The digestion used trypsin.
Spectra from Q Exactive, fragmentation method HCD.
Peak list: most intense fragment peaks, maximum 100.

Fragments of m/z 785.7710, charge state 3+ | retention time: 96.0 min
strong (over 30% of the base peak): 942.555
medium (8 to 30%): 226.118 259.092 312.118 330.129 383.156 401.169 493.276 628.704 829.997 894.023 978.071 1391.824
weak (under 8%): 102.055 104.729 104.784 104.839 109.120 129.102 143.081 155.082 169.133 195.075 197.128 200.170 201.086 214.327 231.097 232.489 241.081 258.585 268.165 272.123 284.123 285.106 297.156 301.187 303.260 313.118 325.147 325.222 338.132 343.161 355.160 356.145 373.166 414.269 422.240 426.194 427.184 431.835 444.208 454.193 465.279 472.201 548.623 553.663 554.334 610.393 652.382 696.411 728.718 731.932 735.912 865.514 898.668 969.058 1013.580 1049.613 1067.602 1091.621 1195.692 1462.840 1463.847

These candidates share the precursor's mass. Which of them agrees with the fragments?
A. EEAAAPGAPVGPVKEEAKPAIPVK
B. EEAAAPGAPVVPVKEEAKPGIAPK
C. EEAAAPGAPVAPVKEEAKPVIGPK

EEAAAPGAPVAPVKEEAKPVIGPK, listed as C. Number of matched b and y ions: 12 for A, 12 for B and 19 for C.

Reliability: secure
Matched peaks: 102.055 [a1+]; 129.102 [y1-H2O+]; 143.081 [int AA]; 155.082 [int PG]; 169.133 [int PV-CO]; 197.128 [int PV]; 201.086 [int EA]; 226.118 [int APG]; 231.097 [a2+]; 241.081 [b2-H2O+]; 259.092 [b2+]; 268.165 [int APV]; 272.123 [int EAA]; 297.156 [int AAPG]; 301.187 [y3+]; 312.118 [b3-H2O+]; 325.222 [int PVK]; 330.129 [b3+]; 343.161 [int EAAA]; 383.156 [b4-H2O+]; 401.169 [b4+]; 414.269 [y4+]; 422.240 [int PGAPV]; 444.208 [a5+]; 454.193 [b5-H2O+]; 472.201 [b5+]; 493.276 [int PGAPVA]; 610.393 [y6+]; 696.411 [y13++]; 731.932 [y14++]; 829.997 [y16++]; 865.514 [y17++]; 894.023 [y18++]; 942.555 [y19++]; 969.058 [y20-H2O++]; 978.071 [y20++]; 1013.580 [y21++]; 1049.613 [y10-H2O+]; 1067.602 [y10+]; 1195.692 [y11+]; 1391.824 [y13+]; 1462.840 [y14+]; 1463.847 [y14+ 13C]